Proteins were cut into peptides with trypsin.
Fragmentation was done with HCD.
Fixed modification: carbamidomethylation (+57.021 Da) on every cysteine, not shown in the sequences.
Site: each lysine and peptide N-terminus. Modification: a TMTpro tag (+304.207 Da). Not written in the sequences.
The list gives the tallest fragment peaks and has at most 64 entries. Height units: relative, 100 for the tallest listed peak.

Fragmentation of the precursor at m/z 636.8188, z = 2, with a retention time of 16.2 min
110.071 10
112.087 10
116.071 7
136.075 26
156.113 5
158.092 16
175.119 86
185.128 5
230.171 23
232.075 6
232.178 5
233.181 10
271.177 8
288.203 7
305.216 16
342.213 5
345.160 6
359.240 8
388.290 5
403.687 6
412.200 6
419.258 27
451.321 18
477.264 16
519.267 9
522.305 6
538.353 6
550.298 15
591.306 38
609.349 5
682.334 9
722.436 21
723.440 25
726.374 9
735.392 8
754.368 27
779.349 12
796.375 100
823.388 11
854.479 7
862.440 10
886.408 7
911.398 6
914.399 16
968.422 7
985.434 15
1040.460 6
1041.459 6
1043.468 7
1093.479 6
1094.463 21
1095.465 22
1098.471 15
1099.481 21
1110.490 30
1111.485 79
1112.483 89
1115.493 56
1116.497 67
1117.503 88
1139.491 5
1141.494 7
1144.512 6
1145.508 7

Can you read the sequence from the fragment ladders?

Precursor m/z = 636.8188, charge = 2+, neutral mass = 1271.623 Da.

y series read C-terminus first; origin at water plus a proton (19.018):
y1 175.119: +156.101 = R
y2 288.203: +113.084 = L/I
y3 359.240: +71.037 = A
y4 519.267: +160.027 = C(+57.02)
y5 682.334: +163.067 = Y
y6 796.375: +114.041 = N
y7 911.398: +115.023 = D
Delta (MH+ - last y): 361.23 = G with the terminal +304.21

b series (read from the N-terminus; start 1.007, a proton):
b2 477.264: +476.257 = a gap that could be D + G, after taking off the terminal +304.21
b3 591.306: +114.042 = N
b4 754.368: +163.062 = Y
b5 914.399: +160.031 = C(+57.02)
b6 985.434: +71.035 = A
From the last b ion to the whole peptide (MH+ - H2O): 269.19 = a gap that could be L/I + R

The match is the peptide GDNYCALR. Its calculated mass is 1271.625 Da. The steps do not tell L from I, so the letters chosen there are not shown by the ladders.

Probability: 99%
Peak labels:
112.09,imm(R-NH3)
136.08,imm(Y)
158.09,y1-NH3
175.12,y1
271.18,y2-NH3
288.20,y2
305.22,cleaved tag
342.21,y3-NH3
345.16,internal CAL
359.24,y3
477.26,b2
519.27,y4
591.31,b3
682.33,y5
726.37,a4
754.37,b4
779.35,y6-NH3
796.38,y6
886.41,a5
911.40,y7
914.40,b5
985.43,b6